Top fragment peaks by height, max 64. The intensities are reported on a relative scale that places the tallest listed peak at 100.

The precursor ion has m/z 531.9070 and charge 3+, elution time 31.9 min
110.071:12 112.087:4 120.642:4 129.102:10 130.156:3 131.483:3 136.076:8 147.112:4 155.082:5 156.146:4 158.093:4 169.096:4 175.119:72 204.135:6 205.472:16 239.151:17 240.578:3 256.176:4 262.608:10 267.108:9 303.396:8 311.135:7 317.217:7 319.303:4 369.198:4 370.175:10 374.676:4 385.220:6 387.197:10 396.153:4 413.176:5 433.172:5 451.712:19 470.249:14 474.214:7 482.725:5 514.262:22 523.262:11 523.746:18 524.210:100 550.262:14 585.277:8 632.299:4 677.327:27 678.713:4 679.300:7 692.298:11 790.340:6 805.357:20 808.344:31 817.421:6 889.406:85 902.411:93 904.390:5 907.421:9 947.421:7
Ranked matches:
* HEEQPAPGYDTHGR	confident
PTMs: none
Formula: C67H96N22O24
Share of listed intensity explained: 52%
Cleavages seen: 11 of 13
Taxon: Homo sapiens
Precursor neutral mass: 1592.699 Da
Order not fixed by the main ion series: H1-E2, H12-G13
Annotated peaks:
m/z 110.07: imm. H
m/z 112.09: imm. R-NH3
m/z 136.08: imm. Y
m/z 155.08: PG internal
m/z 158.09: y1-NH3
m/z 169.10: PA internal
m/z 175.12: y1
m/z 262.61: b4++
m/z 267.11: b2
m/z 311.14: b5++
m/z 369.20: y3
m/z 374.68: y6++
m/z 396.15: b3
m/z 433.17: PGYD internal
m/z 451.71: y8++
m/z 470.25: y4
m/z 524.21: b4
m/z 585.28: y5
m/z 692.30: b6
m/z 805.36: y7
m/z 902.41: y8

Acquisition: The sample derives from Homo sapiens. Recorded for this sample: material: anti-Flag immunoprecipitate from whole-cell lysate; extract: Flag affinity pull-down, SDS-PAGE gel bands. enzyme=trypsin. Instrument: Q Exactive HF, HCD.